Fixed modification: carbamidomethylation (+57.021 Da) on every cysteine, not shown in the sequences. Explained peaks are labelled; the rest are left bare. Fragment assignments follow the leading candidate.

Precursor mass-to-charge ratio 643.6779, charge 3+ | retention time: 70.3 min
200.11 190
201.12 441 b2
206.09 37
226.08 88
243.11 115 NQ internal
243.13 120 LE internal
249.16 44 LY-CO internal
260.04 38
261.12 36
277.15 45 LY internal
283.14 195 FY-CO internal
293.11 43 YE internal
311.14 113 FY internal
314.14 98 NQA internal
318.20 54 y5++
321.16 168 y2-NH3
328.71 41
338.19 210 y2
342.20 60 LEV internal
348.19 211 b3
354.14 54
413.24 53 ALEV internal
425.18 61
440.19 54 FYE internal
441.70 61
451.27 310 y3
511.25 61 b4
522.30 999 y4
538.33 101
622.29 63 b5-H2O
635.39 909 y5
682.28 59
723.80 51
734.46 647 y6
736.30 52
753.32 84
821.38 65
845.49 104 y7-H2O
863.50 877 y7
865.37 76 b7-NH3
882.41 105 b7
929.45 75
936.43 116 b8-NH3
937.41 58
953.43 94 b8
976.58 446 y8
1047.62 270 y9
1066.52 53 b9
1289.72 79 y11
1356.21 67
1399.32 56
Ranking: {"SIFYENQALEVIALYR": "secure"}
Mods: none
Monoisotopic mass: 1928.0044 Da
Explained intensity: 85%
Protein: Arylphorin (LOC113516268, Q24995)
Organism: Galleria mellonella
Measured neutral mass: 1928.012 Da
Residues the ladder does not order: S1-I2, N6-Q7, Y15-R16

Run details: Organism(s): Galleria mellonella. Sample conditions: material: saliva; time: larva; medium: beeswax. enzyme=trypsin. Run on Q Exactive HF.